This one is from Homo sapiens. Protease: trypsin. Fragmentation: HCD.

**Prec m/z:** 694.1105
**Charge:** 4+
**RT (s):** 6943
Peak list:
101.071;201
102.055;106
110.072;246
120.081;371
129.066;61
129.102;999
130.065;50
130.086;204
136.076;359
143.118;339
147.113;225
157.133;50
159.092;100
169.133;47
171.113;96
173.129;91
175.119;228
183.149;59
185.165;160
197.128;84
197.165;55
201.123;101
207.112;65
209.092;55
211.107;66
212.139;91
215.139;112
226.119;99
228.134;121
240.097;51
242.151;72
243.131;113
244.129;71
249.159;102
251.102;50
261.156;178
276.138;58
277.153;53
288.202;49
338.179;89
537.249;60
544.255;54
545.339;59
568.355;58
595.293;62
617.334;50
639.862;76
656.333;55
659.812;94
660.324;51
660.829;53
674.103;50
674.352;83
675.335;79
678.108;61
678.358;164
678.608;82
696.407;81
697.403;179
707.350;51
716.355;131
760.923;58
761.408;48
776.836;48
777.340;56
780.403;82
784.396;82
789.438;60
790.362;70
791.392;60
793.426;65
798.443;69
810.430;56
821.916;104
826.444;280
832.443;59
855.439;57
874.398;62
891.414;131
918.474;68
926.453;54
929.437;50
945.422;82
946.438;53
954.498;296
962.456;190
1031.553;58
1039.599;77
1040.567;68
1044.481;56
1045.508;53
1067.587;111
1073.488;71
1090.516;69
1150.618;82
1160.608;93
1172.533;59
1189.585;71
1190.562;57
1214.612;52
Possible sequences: {"AVQRLEEQLM(+15.99)KLEVQATDREENK": 0.99}
Mods: oxidation on M10
Chemical formula: C115H197N35O42S
Monoisotopic mass: 2772.4076 Da
Precursor mass error: +1.9 ppm
Matched intensity: 51%
Backbone bonds with an ion: 17 of 22
Protein: DNA topoisomerase 1 (TOP1, P11387)
Position in protein: 690-712
Matched peaks: y1-H2O = 129.102; a2 = 143.118; b8 = 954.498; b7 = 826.444; y1 = 147.113; y1-NH3 = 130.086; Imm-Q = 101.071; y8 = 962.456; b6 = 697.403; y2 = 261.156; p-CH4SO^4+ 13C = 678.358; y12^2+ = 716.355; y7 = 891.414; b9 = 1067.587; Imm-E = 102.055; b2 = 171.113; y11^2+ = 659.812; y5^2+ = 338.179; b10-CH4SO = 1150.618; y8-NH3 = 945.422; p-CH4SO^4+ 13C2 = 678.608; b13-NH3^2+ = 784.396; y13^2+ = 780.403; y5 = 675.335; y2-NH3 = 244.129; y10 = 1189.585; y9-NH3 = 1073.488; y6 = 790.362; y9 = 1090.516; a7 = 798.443; y10^2+ = 595.293; y7-NH3 = 874.398; p-CH4SO^4+ = 678.108; y9-NH3^2+ = 537.249; y10-NH3 = 1172.533; b5 = 568.355; b10 = 1214.612; y12-H2O^2+ = 707.350